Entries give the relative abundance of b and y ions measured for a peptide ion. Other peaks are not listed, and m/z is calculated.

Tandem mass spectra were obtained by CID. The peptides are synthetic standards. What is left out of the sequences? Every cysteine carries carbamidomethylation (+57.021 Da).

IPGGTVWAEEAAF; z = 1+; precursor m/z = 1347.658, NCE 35
1182.579, 100 b12; 1111.542, 63 b11; 1040.505, 35 b10
911.462, 17 b9; 1234.574, 15 y12; 782.420, 9 b8
823.362, 6 y7; 711.382, 5 b7; 1137.521, 5 y11
1023.478, 2 y9; 525.303, 1 b6; 922.430, 1 y8

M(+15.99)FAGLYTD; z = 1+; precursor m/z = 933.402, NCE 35
699.317, 100 b6; 800.365, 73 b7; 536.254, 42 b5
639.298, 23 y6; 366.148, 6 b3; 568.261, 6 y5
786.367, 5 y7; 423.170, 4 b4; 295.111, 2 b2
398.156, 2 y3; 511.240, 1 y4

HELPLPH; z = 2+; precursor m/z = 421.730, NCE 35
590.330, 100 b5; 253.130, 79 y2; 576.350, 56 y5
267.109, 54 b2; 687.382, 39 b6; 156.077, 31 y1
380.193, 31 b3; 463.266, 29 y4; 705.393, 24 y6
239.126, 8 b4++; 477.246, 8 b4; 344.195, 4 b6++
366.214, 3 y3